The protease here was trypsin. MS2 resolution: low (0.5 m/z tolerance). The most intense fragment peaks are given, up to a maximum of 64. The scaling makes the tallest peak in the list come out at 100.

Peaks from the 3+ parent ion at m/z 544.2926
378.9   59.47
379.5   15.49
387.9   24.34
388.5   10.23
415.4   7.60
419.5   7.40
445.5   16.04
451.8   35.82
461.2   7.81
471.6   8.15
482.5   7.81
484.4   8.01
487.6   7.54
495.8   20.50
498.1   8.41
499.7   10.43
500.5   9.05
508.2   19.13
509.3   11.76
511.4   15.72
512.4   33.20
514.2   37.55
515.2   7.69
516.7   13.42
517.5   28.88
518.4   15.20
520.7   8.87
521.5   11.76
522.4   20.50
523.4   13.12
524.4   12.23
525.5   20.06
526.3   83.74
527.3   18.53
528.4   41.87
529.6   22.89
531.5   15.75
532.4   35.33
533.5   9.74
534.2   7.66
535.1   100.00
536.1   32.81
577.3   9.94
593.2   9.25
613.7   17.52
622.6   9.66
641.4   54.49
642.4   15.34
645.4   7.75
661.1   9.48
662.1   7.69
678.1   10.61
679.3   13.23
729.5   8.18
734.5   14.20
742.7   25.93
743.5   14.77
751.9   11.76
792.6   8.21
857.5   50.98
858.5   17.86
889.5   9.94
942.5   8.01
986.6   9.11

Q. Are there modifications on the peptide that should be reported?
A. None.

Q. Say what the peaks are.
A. 517.5 (y4), 645.4 (y5 +K), 387.9 (y6++ +E), 889.5 (y7 +D), 445.5 (y7++), 415.4 (b3 +REE), 528.4 (b4 +L), 641.4 (b5 +I), 742.7 (b6 +T), 857.5 (b7 +D), 986.6 (b8 +E), 622.6 (b10++ +KE), 679.3 (b11++ +L), 511.4 (b4-NH3), 495.8 (y8++ or b12+++), 642.4 (b5 iso1), 743.5 (b6 iso1), 858.5 (b7 iso1)

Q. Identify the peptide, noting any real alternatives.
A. REELITDEKELQK
ID confidence: 99%